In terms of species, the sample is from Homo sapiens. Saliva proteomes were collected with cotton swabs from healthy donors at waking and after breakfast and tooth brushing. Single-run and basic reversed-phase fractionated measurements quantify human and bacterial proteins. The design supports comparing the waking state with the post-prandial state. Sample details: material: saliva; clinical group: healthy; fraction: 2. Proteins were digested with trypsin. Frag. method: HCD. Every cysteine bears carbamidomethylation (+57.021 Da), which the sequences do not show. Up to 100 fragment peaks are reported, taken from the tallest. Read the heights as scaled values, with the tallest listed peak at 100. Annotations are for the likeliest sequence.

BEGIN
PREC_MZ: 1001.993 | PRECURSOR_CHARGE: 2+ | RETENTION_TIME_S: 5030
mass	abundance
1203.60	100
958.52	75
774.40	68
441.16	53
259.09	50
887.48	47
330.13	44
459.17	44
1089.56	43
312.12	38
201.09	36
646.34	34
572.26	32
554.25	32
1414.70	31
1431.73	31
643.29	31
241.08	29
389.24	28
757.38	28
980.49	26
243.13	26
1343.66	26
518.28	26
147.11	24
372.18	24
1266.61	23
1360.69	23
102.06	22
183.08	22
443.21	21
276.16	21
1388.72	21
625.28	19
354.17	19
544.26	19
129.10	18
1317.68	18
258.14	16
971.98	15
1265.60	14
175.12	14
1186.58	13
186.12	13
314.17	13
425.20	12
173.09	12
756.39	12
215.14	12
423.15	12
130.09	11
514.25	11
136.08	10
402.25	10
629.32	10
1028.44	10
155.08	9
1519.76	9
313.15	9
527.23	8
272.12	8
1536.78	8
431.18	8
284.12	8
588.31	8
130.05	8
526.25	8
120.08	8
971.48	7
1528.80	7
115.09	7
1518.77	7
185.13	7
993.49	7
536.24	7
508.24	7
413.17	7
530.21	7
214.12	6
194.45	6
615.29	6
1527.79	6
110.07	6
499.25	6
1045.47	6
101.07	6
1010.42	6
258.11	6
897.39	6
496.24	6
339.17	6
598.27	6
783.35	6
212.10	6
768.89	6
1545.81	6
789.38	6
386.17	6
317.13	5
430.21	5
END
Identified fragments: 147.11: y1 +K, 276.16: y2 +E, 389.24: y3 +L, 518.28: y4 +E, 646.34: y5 +Q, 774.40: y6 +Q, 887.48: y7 +I, 958.52: y8 +A, 1089.56: y9 +M, 1203.60: y10 +N, 1360.69: y11 +R(cit), 1431.73: y12 +A, 201.09: b2 +EA, 330.13: b3 +E, 459.17: b4 +E, 572.26: b5 +L, 643.29: b6 +A, 1045.47: b9 +R(cit)NM, 615.29: b11 2+ +AI, 129.10: y1-H2O, 130.09: y1-NH3, 258.14: y2-H2O, 629.32: y5-NH3, 756.39: y6-H2O, 757.38: y6-NH3, 1186.58: y10-NH3, 1343.66: y11-NH3, 1414.70: y12-NH3, 1527.79: y13-NH3, 183.08: b2-H2O, 312.12: b3-H2O, 441.16: b4-H2O, 554.25: b5-H2O, 625.28: b6-H2O, 783.35: b7-NH3, 897.39: b8-NH3, 1028.44: b9-NH3, 102.06: a1, 173.09: a2, 431.18: a4, 544.26: a5, 185.13: int(LA), 215.14: int(EL-CO), 241.08: int(EE-H2O), 243.13: int(EL), 258.11: int(QE), 259.09: int(EE), 314.17: int(ELA), 317.13: int(NMA), 354.17: int(EEL-H2O), 372.18: int(EEL), 430.21: int(NMAI), 443.21: int(AEEL), 499.25: int(IQQE), 101.07: imm. Q, 1528.80: y13-NH3 iso1
ID: EAEELAR(cit)NMAIQQELEK
Match probability: 99%
Other candidates: -
Formula: C83H139N23O32S; Theoretical neutral mass: 2001.9677 Da; Matched intensity: 77%; Bonds covered: 15 of 16; Measured neutral mass: 2001.971 Da; Order not shown by the fragments: E1-A2